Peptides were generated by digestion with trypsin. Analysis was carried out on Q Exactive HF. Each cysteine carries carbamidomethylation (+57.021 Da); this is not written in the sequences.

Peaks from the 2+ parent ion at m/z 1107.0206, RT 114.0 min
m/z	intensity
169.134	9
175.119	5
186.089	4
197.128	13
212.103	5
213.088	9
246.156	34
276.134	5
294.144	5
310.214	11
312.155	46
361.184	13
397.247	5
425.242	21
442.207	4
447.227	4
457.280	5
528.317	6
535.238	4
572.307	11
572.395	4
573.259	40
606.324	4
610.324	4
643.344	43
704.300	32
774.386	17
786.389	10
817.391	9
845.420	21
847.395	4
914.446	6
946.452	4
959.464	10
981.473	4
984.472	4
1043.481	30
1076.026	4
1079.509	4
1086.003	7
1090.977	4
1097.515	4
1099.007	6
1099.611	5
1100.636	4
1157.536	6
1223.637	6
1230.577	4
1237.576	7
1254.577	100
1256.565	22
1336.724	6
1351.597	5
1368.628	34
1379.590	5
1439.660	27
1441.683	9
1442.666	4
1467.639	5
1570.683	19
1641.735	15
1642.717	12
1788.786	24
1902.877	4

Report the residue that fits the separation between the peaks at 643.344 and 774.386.
Delta = 131.042; match: methionine (M) (residue mass 131.040).

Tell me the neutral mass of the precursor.
The value is 2212.027 Da, the product of (m/z − 1.00728) and 2.

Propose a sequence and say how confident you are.
DPVIFAMANPNPEIMPDDAR
Confidence in the match: 99%

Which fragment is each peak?
1254.577 → y11
312.155 → b3
643.344 → b6
573.259 → y5
246.156 → y2
1368.628 → y12
704.300 → y6
1043.481 → y9
1439.660 → y13
1788.786 → y16
845.420 → b8
425.242 → b4
1570.683 → y14
774.386 → b7
1641.735 → y15
197.128 → PV internal
361.184 → y3
310.214 → PVI internal
572.307 → b5
959.464 → b9
169.134 → PV-CO internal
213.088 → b2
817.391 → y7
528.317 → PVIFA internal
1157.536 → y10
1351.597 → y12-NH3
457.280 → PVIF internal
212.103 → NP internal
175.119 → y1
397.247 → a4
294.144 → b3-H2O
186.089 → AN internal

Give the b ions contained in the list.
b2, b3, b4, b5, b6, b7, b8 and b9.

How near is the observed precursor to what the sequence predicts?
Calculated m/z 1107.0219 implies an error of -1.2 ppm.